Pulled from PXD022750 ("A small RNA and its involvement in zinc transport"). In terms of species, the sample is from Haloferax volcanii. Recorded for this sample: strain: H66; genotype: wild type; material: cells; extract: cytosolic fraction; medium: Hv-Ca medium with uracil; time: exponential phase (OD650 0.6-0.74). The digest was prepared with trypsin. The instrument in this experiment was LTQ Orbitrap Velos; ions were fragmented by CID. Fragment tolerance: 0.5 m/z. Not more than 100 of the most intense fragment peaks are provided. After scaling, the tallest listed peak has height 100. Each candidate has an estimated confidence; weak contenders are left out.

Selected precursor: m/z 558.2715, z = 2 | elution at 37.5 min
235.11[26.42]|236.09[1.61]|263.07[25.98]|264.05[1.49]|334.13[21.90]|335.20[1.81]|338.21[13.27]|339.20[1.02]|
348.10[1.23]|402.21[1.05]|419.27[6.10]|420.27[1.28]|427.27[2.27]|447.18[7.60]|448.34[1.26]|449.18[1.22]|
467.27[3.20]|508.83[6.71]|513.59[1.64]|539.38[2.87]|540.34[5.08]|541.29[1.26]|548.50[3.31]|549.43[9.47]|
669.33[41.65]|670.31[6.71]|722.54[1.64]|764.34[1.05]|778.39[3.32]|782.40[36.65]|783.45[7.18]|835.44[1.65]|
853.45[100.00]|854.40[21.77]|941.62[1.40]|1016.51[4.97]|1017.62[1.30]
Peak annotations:
y2 +YR	338.21
y3 +E	467.27
y5 +DS	669.33
y6 +L	782.40
y7 +A	853.45
y7(2+)	427.27
y8 +Y	1016.51
y8(2+)	508.83
b2 +VY	263.07
b3 +A	334.13
b4 +L	447.18
b7 +DSE	778.39
y7-18	835.44
a2	235.11
a4	419.27
prec-18(2+)	549.43
b4 iso1	448.34
y5 iso1	670.31
y6 iso1	783.45
y7 iso1	854.40
y8 iso1	1017.62
Proposed sequence: VYALDSEYR
Chance of being right: 0.99
Share of listed intensity explained: 92% | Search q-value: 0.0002 | Precursor neutral mass: 1114.528 Da | Residues whose order the peaks leave open: D5-S6, Y8-R9